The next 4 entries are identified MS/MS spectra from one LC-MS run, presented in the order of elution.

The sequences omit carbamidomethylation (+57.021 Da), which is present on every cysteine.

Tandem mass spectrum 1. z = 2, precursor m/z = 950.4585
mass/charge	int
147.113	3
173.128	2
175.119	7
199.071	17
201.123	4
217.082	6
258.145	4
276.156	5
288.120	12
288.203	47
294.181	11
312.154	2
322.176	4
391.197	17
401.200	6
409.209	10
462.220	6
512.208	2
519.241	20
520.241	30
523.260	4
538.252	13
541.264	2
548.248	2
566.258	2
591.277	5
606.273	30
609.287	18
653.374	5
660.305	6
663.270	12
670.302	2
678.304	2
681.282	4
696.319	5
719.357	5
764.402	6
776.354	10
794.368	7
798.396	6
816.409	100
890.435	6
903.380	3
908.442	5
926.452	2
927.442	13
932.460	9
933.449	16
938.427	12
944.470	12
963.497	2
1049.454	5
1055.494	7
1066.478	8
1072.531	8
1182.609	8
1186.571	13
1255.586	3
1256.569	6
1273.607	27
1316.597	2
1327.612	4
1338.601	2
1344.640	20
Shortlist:
#1 QPLSEASNQQPLSGGEEK isolated at M+1, 0.85
PTMs: none | Share of listed intensity explained: 68% | Source protein: Anillin (ANLN, Q9NQW6)
Identified fragments: 147.11 is y1+ | 173.13 is internal LS-CO | 199.07 is internal SE-H2O | 201.12 is internal LS | 217.08 is internal SE | 258.15 is y2-H2O+ | 276.16 is y2+ | 288.12 is internal SEA | 322.18 is b3-NH3+ | 401.20 is internal LSEA | 409.21 is b4-NH3+ | 462.22 is y4+ | 519.24 is y5+ | 520.24 is y5+ isotope | 538.25 is b5-NH3+ | 541.26 is internal PLSGGE | 606.27 is y6+ | 609.29 is b6-NH3+ | 696.32 is b7-NH3+ | 719.36 is y7+ | 798.40 is y8-H2O+ | 816.41 is y8+ | 926.45 is y9-H2O+ | 927.44 is y9-NH3+ | 938.43 is b9-NH3+ | 944.47 is y9+ | 1055.49 is y10-NH3+ | 1066.48 is b10-NH3+ | 1072.53 is y10+ | 1186.57 is y11+ | 1255.59 is y12-H2O+ | 1256.57 is y12-NH3+ | 1273.61 is y12+ | 1327.61 is y13-NH3+ | 1344.64 is y13+

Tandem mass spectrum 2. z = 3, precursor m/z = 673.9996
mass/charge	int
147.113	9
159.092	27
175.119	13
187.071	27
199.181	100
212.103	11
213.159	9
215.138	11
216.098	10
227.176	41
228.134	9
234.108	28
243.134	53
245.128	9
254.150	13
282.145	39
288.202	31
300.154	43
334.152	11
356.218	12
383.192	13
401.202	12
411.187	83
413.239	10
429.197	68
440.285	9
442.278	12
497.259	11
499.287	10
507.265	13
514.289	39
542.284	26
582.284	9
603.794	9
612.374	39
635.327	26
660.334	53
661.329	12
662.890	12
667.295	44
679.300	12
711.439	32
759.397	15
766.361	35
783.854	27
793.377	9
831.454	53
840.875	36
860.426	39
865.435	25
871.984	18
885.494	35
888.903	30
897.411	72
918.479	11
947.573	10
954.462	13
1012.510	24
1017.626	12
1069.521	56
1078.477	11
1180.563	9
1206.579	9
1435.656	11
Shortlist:
#1 LILNMNDHGFVVCAFNR, 0.99
PTMs: only the fixed ones | Precursor error: -2.4 ppm | Share of listed intensity explained: 34% | Source protein: 6-phosphogluconate dehydrogenase, decarboxylating (PGD, P52209)
Identified fragments: 175.12 is y1+ | 199.18 is a2+ | 227.18 is b2+ | 334.15 is y5++ | 507.27 is y4+ | 603.79 is y10++ | 667.30 is y5+ | 766.36 is y6+ | 783.85 is y13++ | 840.88 is y14++ | 865.44 is y7+ | 888.90 is y15-NH3++ | 897.41 is y15++ | 1012.51 is y8+ | 1069.52 is y9+ | 1206.58 is y10+ | 1435.66 is y12+

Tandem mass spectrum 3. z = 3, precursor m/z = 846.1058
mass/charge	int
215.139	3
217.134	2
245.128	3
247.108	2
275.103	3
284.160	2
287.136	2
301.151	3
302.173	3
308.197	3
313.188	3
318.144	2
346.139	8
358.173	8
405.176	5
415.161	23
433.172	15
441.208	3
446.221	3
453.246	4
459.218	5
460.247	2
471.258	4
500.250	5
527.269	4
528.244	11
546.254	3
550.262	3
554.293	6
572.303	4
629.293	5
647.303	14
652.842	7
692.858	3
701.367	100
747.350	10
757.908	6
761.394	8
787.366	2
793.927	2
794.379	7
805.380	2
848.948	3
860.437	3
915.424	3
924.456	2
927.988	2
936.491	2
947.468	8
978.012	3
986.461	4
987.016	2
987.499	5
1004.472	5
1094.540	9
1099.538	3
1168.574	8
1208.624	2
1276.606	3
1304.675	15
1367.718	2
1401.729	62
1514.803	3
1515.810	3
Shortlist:
#1 QYASLTGTQALPPLFSLGYHQSR isolated at M+1, 0.90
PTMs: none | Share of listed intensity explained: 68% | Source protein: Neutral alpha-glucosidase AB (GANAB, Q14697)
Identified fragments: 215.14 is internal LT | 275.10 is b2-NH3+ | 284.16 is internal SLT-H2O | 287.14 is internal GTQ | 301.15 is internal TQA | 302.17 is internal SLT | 308.20 is internal LPP | 313.19 is internal QAL | 346.14 is b3-NH3+ | 358.17 is internal GTQA | 433.17 is b4-NH3+ | 527.27 is y4+ | 546.25 is b5-NH3+ | 647.30 is b6-NH3+ | 652.84 is y11++ | 692.86 is y12-NH3++ | 701.37 is y12++ | 747.35 is y6+ | 757.91 is y13++ | 805.38 is b8-NH3+ | 848.95 is y15-NH3++ | 860.44 is y7+ | 936.49 is y17++ | 947.47 is y8+ | 978.01 is y18-H2O++ | 987.02 is y18++ | 1004.47 is b10-NH3+ | 1094.54 is y9+ | 1304.68 is y11+ | 1401.73 is y12+ | 1514.80 is y13+ | 1515.81 is y13+ isotope

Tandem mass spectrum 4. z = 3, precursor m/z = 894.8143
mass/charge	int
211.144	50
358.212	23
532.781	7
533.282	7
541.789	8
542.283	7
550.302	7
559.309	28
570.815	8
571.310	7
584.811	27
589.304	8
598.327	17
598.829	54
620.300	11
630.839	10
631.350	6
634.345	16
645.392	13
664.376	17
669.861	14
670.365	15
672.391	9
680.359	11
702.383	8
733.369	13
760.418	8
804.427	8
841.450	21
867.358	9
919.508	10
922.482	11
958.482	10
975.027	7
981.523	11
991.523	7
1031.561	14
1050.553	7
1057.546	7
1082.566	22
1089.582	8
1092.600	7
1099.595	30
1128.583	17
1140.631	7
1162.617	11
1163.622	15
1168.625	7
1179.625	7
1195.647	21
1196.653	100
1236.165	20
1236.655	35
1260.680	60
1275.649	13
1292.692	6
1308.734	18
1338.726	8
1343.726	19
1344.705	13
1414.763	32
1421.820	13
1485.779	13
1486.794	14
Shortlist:
#1 PLFFDLALNHVAFPPLEDKLEQK isolated at M+1, 0.90
PTMs: none | Share of listed intensity explained: 55% | Source protein: Signal recognition particle subunit SRP68 (SRP68, Q9UHB9)
Identified fragments: 211.14 is b2+ | 358.21 is b3+ | 541.79 is y9-NH3++ | 550.30 is y9++ | 584.81 is b10++ | 598.83 is y10++ | 620.30 is b5+ | 634.35 is b11++ | 645.39 is y5+ | 669.86 is b12++ | 670.37 is b12++ isotope | 680.36 is internal PPLEDK | 760.42 is y6+ | 804.43 is b7+ | 975.03 is y17++ | 1031.56 is b9+ | 1082.57 is y9-NH3+ | 1099.60 is y9+ | 1162.62 is y20++ | 1168.63 is b10+ | 1179.63 is y10-NH3+ | 1196.65 is y10+ | 1236.17 is y21++ | 1292.69 is y22++ | 1338.73 is b12+ | 1343.73 is y11+ | 1414.76 is y12+ | 1485.78 is b13+ | 1486.79 is b13+ isotope
Apparently also in the isolation window: SLVHAGVPASYLLIPAASYVLPEVSK [z=3] - 559.31 is y5+ | 664.38 is b7+ | 672.39 is y6+ | 1092.60 is y10+ | 1163.62 is y11+ | 1195.65 is b12+ | 1260.68 is y12+ | 1308.73 is b13+ | 1421.82 is b14+

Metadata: The analysed material came from Homo sapiens. The sample: run type: fraction series; strain: MHCC97H; material: cells; health: hepatocellular carcinoma; method: Q Exactive, data-dependent LC-MS/MS; fraction: fraction 19. The spectra were recorded with HCD fragmentation.